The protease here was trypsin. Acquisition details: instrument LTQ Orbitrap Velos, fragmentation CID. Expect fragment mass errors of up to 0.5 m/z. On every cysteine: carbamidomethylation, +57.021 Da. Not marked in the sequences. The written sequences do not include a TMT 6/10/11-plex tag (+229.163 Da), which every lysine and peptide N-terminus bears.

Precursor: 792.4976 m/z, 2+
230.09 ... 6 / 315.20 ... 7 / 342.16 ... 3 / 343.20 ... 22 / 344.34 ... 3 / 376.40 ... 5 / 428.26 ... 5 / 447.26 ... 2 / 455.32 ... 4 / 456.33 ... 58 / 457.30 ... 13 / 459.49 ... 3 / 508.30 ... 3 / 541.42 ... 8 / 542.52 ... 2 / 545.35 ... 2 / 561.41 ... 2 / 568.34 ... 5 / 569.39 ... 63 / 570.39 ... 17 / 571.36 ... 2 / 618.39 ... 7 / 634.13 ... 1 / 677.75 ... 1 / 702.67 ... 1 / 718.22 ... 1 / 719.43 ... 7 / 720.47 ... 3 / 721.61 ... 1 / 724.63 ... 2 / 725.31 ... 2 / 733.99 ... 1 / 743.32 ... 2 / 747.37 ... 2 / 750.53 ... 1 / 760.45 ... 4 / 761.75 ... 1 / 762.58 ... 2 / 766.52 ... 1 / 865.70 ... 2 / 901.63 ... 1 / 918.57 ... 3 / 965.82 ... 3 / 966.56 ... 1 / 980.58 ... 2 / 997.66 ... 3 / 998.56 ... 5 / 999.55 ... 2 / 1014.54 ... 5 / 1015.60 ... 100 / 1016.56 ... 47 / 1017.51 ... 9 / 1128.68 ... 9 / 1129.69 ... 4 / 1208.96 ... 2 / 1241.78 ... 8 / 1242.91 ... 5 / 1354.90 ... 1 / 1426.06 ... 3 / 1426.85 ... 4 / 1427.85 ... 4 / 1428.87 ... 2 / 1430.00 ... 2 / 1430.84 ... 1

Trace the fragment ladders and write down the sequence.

Precursor neutral mass is 1582.981 Da (m/z 792.4976, charge state 2+).

Starting from water plus a proton (19.018), the y series reads from the C-terminus:
y1 376.40: +357.38 = K(+229.16)
y2 447.26: +70.86 = A
y3 561.41: +114.15 = N
y4 618.39: +56.98 = G
y5 719.43: +101.04 = T
y7 918.57: +199.14 = a gap that may be A + Q (this step gives no order)
y8 1015.60: +97.03 = P
y9 1128.68: +113.08 = L/I
y10 1241.78: +113.10 = L/I
From the final y ion to the whole peptide (MH+): 342.21 = L/I with the terminal +229.16

b ladder (N-terminus first), start = proton (1.007):
b1 343.20: +342.19 = L/I with the terminal +229.16
b2 456.33: +113.13 = L/I
b3 569.39: +113.06 = L/I
b(n) 865.70: +296.31 = an unresolved gap

The steps fix LLLP<gap 199.14>TGNAK, where a mass stands for residues that they leave open. Each L may be isoleucine.

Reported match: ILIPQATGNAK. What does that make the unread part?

QA accounts for the 199.14 gap (calc. 199.096).
Calculated mass 1582.981 Da; observed 1582.981 Da.

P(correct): 0.99
Annotated peaks:
y8	1015.60
b3	569.39
b2	456.33
y8 M+1	1016.56
b1	343.20
b3 M+1	570.39
b2 M+1	457.30
y9	1128.68
y10	1241.78
a3	541.42
y4	618.39
a1	315.20
y5	719.43
y8-NH3	998.56
y10 M+1	1242.91
a2	428.26
y1	376.40
y9 M+1	1129.69
y8^2	508.30
y8-H2O	997.66
y5 M+1	720.47
y7	918.57
y8-NH3 M+1	999.55
b6	865.70
y2	447.26
y3	561.41